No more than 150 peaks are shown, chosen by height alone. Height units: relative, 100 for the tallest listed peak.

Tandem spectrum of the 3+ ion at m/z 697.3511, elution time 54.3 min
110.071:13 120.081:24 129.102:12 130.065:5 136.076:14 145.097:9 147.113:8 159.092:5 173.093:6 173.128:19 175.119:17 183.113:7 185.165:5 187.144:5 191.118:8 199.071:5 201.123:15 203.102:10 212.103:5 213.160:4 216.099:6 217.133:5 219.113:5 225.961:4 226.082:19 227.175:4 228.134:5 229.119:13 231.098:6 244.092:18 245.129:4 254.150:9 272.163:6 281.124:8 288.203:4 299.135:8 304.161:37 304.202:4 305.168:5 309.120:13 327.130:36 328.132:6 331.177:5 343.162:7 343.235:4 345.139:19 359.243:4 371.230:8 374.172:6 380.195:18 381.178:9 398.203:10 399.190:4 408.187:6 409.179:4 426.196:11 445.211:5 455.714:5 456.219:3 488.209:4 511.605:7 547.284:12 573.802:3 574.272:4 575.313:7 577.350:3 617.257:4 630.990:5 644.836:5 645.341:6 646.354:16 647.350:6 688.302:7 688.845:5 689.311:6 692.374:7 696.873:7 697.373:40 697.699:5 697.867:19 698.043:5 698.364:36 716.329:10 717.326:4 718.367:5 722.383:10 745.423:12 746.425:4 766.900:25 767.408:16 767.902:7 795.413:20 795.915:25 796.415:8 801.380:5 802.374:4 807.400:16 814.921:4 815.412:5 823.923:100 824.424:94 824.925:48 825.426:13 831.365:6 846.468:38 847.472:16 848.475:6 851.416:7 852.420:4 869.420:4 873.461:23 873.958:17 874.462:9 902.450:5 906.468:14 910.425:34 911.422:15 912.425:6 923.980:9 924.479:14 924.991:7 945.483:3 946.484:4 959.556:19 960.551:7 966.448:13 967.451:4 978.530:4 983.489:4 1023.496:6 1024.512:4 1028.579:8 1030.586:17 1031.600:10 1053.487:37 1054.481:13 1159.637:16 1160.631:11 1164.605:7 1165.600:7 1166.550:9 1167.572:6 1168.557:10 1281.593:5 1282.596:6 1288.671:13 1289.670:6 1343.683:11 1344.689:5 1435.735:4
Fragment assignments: {"175.119": "y1 +R", "304.161": "y2 +E", "547.284": "y4 +KD", "646.354": "y5 +V", "745.423": "y6 +V", "846.468": "y7 +T", "959.556": "y8 +I", "1030.586": "y9 +A", "1159.637": "y10 +E", "1288.671": "y11 +E", "644.836": "y11(2+)", "1435.735": "y12 +F", "718.367": "y12(2+)", "766.900": "y13(2+) +P", "795.413": "y14(2+) +G", "823.923": "y15(2+) +G", "873.461": "y16(2+) +V", "923.980": "y17(2+) +T", "244.092": "b2 +EN", "345.139": "b3 +T", "802.374": "b8", "814.921": "y15-18(2+)", "815.412": "y15-17(2+)", "226.082": "b2-18", "327.130": "b3-18", "426.196": "b4-18", "216.099": "a2", "173.128": "internal TV-28", "183.113": "internal TV-18", "201.123": "internal TV", "212.103": "internal GGP", "217.133": "internal PF-28", "245.129": "internal PF", "374.172": "internal PFE", "120.081": "immonium F", "305.168": "y2+i", "328.132": "b3-18+i", "645.341": "y11(2+)+i", "746.425": "y6+i", "767.408": "y13(2+)+i", "795.915": "y14(2+)+i", "796.415": "y14(2+)+2i", "824.424": "y15(2+)+i", "824.925": "y15(2+)+2i", "825.426": "y15(2+)+3i", "847.472": "y7+i", "848.475": "y7+2i", "873.958": "y16(2+)+i", "874.462": "y16(2+)+2i", "924.479": "y17(2+)+i", "960.551": "y8+i", "1160.631": "y10+i", "1289.670": "y11+i"}
Top candidate: ENTVGGPFEEAITVVKDER
Confidence: 99%
Modified residues: none
Molecular formula: C90H144N24O33
Calculated mass: 2089.0328 Da
Bonds covered: 16 of 18
Precursor neutral mass: 2089.031 Da
Order not shown by the fragments: E1-N2, K16-D17
Probable co-eluting peptide: LDISDEFSEAIR (2+, m/z 697.84): b2 229.119, y2 288.203, y5 575.313, y6 722.383, y8 966.448, y9 1053.487, y11 1281.593

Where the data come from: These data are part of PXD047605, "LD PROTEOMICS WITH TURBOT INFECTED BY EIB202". This one is from Scophthalmus maximus. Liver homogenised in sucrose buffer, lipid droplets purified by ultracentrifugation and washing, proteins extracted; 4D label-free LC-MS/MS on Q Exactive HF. Cleavage enzyme: trypsin. Data were collected with HCD fragmentation on Q Exactive HF.